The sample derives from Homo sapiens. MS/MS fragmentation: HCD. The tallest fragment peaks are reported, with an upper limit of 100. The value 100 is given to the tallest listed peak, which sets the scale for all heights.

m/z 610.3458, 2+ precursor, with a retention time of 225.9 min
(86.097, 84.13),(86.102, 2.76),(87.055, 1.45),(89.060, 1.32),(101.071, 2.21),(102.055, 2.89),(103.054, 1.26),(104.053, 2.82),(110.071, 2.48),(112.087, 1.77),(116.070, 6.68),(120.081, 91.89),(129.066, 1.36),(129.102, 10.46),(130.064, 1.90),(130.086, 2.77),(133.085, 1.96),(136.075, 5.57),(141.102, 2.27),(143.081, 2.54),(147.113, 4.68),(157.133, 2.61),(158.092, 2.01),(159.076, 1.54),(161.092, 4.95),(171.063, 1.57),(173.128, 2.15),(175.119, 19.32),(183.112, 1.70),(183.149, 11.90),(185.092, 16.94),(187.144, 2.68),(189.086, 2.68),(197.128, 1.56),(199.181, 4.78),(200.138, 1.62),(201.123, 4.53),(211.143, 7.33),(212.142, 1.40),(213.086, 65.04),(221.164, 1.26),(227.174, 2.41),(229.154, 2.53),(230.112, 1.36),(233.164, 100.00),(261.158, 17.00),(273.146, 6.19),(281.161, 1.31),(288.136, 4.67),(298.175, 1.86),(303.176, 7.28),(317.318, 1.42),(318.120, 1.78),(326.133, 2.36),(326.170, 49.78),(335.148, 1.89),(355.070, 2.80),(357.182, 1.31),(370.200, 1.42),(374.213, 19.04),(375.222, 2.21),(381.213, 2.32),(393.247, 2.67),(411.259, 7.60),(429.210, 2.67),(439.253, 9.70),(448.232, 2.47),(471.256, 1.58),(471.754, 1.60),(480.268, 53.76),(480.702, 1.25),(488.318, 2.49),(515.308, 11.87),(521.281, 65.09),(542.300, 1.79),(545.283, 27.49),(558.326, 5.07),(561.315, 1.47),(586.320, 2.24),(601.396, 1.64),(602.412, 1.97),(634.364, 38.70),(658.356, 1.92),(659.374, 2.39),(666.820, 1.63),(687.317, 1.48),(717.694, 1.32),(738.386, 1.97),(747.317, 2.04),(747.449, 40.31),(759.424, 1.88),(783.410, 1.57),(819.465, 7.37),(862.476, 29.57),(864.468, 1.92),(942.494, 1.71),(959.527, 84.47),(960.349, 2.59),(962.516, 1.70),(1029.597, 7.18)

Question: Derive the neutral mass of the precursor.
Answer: It is 1218.677 Da, since (m/z − 1.00728) × 2 gives that value.

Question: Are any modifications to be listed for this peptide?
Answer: Nope.

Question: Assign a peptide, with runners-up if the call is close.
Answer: FIPDLLFAQR (confidence 99%)

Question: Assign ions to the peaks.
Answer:
86.097: imm. L/I
101.071: imm. Q
112.087: imm. R-NH3
120.081: imm. F
158.092: y1-NH3
175.119: y1
183.149: internal IP-CO
185.092: internal PD-CO
199.181: internal LL-CO
211.143: internal IP
213.086: internal PD
227.174: internal LL
233.164: a2
261.158: b2
303.176: y2
326.170: internal IPD
374.213: y3
439.253: internal IPDL
471.754: y8-NH3(2+)
480.268: y8(2+)
521.281: y4
558.326: a5
586.320: b5
634.364: y5
747.449: y6
862.476: y7
942.494: y8-NH3
959.527: y8

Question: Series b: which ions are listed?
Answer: b2 and b5.